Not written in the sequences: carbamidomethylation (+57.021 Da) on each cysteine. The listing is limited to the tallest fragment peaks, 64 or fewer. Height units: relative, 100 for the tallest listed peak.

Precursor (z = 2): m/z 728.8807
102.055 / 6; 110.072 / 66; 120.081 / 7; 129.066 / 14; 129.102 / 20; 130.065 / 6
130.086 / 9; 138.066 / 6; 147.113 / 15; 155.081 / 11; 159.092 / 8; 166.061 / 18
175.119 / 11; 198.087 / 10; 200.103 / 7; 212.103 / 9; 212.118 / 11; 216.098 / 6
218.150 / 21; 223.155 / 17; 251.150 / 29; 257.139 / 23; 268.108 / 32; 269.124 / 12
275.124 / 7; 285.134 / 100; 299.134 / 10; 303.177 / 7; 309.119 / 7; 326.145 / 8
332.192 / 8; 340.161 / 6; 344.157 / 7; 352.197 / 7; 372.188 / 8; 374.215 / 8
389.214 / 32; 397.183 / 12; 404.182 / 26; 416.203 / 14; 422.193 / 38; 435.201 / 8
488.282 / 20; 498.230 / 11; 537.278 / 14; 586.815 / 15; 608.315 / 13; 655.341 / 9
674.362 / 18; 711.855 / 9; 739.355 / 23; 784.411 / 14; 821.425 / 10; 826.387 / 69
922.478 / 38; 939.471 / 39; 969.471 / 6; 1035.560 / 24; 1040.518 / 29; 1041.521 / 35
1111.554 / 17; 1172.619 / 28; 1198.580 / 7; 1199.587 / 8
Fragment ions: 147.113 [y1+], 218.150 [y2+], 332.192 [y3+], 389.214 [y4+], 488.282 [y5+], 674.362 [y6+], 821.425 [y7+], 922.478 [y8+], 1035.560 [y9+], 1172.619 [y10+], 586.815 [y10++], 655.341 [y11++], 285.134 [b2+], 422.193 [b3+], 969.471 [b7+], 129.102 [y1-H2O+], 130.086 [y1-NH3+], 372.188 [y4-NH3+], 404.182 [b3-H2O+], 257.139 [a2+], 223.155 [internal HL-CO], 251.150 [internal HL], 275.124 [internal HH], 352.197 [internal HLT], 435.201 [internal TFW], 110.072 [imm H], 120.081 [imm F], 159.092 [imm W]
Top hit: FHHLTFWVGNAK - confident, 99%
PTMs: none | Chemical formula: C71H97N19O15 | Precursor error: +3.9 ppm | Cleavages seen: 11 of 11 | Source protein: 4-hydroxyphenylpyruvate dioxygenase (hpda, A0A8C4GVK9) | Position in protein: 19-30 | Taxon: Dicentrarchus labrax | Measured neutral mass: 1455.747 Da | Order not shown by the fragments: none

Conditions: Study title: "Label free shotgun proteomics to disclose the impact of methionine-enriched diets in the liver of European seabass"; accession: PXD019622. The sample was obtained from Dicentrarchus labrax. The sample: material: liver; time: 85 days of feeding. Proteolysis: trypsin. Instrument | Q Exactive.